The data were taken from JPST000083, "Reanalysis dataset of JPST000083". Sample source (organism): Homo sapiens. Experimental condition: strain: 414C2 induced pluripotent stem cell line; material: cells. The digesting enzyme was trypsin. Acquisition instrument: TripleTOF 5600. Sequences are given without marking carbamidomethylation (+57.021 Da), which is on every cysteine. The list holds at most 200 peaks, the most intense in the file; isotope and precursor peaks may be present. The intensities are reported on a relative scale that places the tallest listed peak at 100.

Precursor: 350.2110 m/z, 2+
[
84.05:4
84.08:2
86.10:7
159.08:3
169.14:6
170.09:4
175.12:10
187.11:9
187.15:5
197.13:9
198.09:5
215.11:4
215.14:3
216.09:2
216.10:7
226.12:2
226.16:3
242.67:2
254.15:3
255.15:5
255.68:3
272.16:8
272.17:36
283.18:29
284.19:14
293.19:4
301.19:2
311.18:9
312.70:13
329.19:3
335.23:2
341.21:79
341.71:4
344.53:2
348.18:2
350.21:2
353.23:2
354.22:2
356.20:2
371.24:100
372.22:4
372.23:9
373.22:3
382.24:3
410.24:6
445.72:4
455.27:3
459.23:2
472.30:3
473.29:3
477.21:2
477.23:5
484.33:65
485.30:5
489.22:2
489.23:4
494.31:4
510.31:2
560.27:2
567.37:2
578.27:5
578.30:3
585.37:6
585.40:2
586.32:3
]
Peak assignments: 175.12 -> y_1 | 272.17 -> y_2 | 371.24 -> y_3 | 484.33 -> y_4 | 585.37 -> y_5 | 293.19 -> y_5^2 | 216.10 -> b_3 | 329.19 -> b_4 | 255.15 -> y_2-17 | 353.23 -> y_3-18 | 354.22 -> y_3-17 | 567.37 -> y_5-18 | 284.19 -> y_5-18^2 | 312.70 -> y_6-18^2 | 198.09 -> b_3-18 | 311.18 -> b_4-18 | 410.24 -> b_5-18 | 341.21 -> precursor-18^2 | 350.21 -> precursor^2 | 159.08 -> internal-GT | 169.14 -> internal-VP-28 | 197.13 -> internal-VP | 254.15 -> internal-GTI-18 | 272.16 -> internal-GTI | 86.10 -> L/I immonium | 341.71 -> precursor-18^2 13C
Matches: {"GGTIVPR": "98%"}
Formula: C30H54N10O9
Monoisotopic mass: 698.4075 Da
Precursor error: -0.1 ppm
Explained intensity: 72%
Bond coverage: 5 of 6
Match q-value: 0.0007
Observed mass: 698.407 Da